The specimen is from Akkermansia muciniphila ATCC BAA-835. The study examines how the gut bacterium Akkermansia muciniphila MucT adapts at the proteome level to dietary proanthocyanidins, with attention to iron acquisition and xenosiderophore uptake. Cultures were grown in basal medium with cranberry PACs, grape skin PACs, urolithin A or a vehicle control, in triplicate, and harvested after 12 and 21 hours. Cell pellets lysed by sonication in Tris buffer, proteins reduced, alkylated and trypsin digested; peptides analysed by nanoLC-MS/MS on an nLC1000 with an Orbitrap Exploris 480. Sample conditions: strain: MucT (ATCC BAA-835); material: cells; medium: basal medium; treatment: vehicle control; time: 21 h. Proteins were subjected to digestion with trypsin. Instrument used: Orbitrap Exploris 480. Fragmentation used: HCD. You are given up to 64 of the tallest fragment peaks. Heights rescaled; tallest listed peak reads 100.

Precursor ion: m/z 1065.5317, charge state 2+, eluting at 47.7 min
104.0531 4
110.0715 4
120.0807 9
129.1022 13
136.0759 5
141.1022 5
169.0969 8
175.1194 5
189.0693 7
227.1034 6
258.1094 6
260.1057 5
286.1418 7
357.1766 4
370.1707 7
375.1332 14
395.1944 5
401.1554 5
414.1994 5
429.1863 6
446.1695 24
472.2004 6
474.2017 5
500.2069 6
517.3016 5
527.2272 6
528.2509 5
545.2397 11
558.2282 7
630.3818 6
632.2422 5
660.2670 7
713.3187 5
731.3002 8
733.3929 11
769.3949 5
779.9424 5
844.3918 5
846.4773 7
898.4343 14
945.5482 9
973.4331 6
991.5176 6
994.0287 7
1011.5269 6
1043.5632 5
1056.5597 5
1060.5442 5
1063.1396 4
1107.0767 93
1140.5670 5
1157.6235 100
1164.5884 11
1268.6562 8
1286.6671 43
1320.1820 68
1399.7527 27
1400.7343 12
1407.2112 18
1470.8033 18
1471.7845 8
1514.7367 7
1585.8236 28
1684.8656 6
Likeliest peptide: GMADAVDALEPDVLCLQEIK (secure)
Modifications: none; Elemental formula: C91H152N22O32S2; Precursor error: +4.9 ppm; Matched intensity: 52%; Backbone bonds with an ion: 14 of 19; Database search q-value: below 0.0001; Protein: Exodeoxyribonuclease III Xth (Amuc_0958, B2UQQ5); Location: 18-37; Neutral mass: 2129.049 Da; Order not shown by the fragments: G1-M2, P11-D12, Q17-K20
Fragment matches:
| m/z | ion |
|---|---|
| 104.0531 | imm. M |
| 129.1022 | y1-H2O |
| 189.0693 | b2 |
| 227.1034 | int EP |
| 258.1094 | int QE |
| 260.1057 | b3 |
| 286.1418 | int DAV |
| 357.1766 | int ADAV |
| 375.1332 | b4 |
| 446.1695 | b5 |
| 474.2017 | int CLQE |
| 517.3016 | y4 |
| 527.2272 | b6-H2O |
| 528.2509 | int PDVLC |
| 545.2397 | b6 |
| 630.3818 | y5 |
| 660.2670 | b7 |
| 731.3002 | b8 |
| 733.3929 | y6 |
| 844.3918 | b9 |
| 846.4773 | y7 |
| 945.5482 | y8 |
| 973.4331 | b10 |
| 1157.6235 | y10 |
| 1268.6562 | y11-H2O |
| 1286.6671 | y11 |
| 1399.7527 | y12 |
| 1470.8033 | y13 |
| 1585.8236 | y14 |
| 1684.8656 | y15 |